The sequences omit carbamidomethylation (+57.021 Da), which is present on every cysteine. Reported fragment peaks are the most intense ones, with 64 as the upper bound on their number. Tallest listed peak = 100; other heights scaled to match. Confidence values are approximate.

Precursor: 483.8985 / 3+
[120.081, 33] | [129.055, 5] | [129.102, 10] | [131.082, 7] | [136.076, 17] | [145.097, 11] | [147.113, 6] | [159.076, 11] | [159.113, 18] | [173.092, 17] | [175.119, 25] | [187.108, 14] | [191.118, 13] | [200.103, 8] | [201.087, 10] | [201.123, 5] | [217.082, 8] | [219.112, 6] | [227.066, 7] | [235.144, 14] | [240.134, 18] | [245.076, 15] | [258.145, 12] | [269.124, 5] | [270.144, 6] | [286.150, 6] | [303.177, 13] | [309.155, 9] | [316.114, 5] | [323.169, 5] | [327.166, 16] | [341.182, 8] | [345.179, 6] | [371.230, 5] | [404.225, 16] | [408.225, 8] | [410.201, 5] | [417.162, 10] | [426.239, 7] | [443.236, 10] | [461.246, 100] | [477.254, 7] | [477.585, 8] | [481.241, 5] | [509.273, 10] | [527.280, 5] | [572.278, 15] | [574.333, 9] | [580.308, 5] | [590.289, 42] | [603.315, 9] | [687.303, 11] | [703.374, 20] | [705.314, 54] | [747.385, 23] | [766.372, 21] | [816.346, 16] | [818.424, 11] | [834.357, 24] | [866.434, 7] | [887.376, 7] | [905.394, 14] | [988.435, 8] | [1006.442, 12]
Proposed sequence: ASVSVTAEDEGTQR (prob. 0.99)
Formula: C57H96N18O26; Precursor mass error: -0.4 ppm; Matched intensity: 66%; Bonds covered: 12 of 13; Species: Homo sapiens
Fragment assignments:
y1	175.119
y2	303.177
y3	404.225
y4	461.246
y5	590.289
y6	705.314
y7	834.357
y8	905.394
y9	1006.442
b2	159.076
b3	258.145
b4	345.179
y2-NH3	286.150
y4-H2O	443.236
y5-H2O	572.278
y6-H2O	687.303
y7-H2O	816.346
y8-H2O	887.376
y9-H2O	988.435
b3-H2O	240.134
b4-H2O	327.166
b5-H2O	426.239
b6-H2O	527.280
a2	131.082
internal TA-CO	145.097
internal SV-CO	159.113
internal TA	173.092
internal SV	187.108
internal AE	201.087
internal VT	201.123
internal ED-CO	217.082
internal ED-H2O	227.066
internal ED	245.076
internal AED	316.114
internal TAED	417.162

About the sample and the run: The origin of the sample is Homo sapiens. The digest was prepared with trypsin. The technique used to fragment the peptides was HCD.